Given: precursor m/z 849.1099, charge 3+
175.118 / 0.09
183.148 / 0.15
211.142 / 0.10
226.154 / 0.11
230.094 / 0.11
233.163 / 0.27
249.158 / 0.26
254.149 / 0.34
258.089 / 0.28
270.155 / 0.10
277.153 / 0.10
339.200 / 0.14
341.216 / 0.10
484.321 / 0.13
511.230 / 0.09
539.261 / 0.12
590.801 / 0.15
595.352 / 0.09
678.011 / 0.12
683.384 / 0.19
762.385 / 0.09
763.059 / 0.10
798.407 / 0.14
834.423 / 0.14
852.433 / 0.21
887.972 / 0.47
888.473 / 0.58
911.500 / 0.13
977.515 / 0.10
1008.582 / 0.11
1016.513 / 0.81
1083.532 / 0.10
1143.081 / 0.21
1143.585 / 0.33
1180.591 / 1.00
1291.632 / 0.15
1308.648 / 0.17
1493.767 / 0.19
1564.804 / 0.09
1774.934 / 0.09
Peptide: LFPGVPC(+57.02)PLAGKQPGDIDFYVVR, 99%
Mods: carbamidomethylation on C7
Molecular formula: C119H181N29O31S
Theoretical neutral mass: 2544.3199 Da
Precursor error: -4.7 ppm
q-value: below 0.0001
Observed mass: 2544.308 Da
Stretches of unproven order: L1-F2, P3-V5, P6-C7, P8-L9, G11-K12, G15-D16, F19-V22
Ions assigned: 1180.59 = y10 | 1016.51 = y18^2 | 888.47 = y16^2 isotope | 887.97 = y16^2 | 254.15 = PGV internal | 1143.59 = y21^2 isotope | 258.09 = PC(+57.02) internal | 233.16 = a2 | 1143.08 = y21^2 | 683.38 = y5 | 1493.77 = y13 | 1308.65 = y11 | 590.80 = y10^2 | 1291.63 = y11-NH3 | 183.15 = PL-CO internal | 798.41 = y6 | 339.20 = PLAG internal | 911.50 = y7 | 539.26 = PC(+57.02)PLA internal | 230.09 = PC(+57.02)-CO internal | 1083.53 = y9 | 211.14 = PL internal | 595.35 = PLAGKQ internal | 175.12 = y1 | 1564.80 = y14 | 1774.93 = y16 | 511.23 = PGVPC(+57.02) internal

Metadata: Protease for the digest: trypsin. The mass spectrometer used was Orbitrap Fusion Lumos, with HCD as the fragmentation method.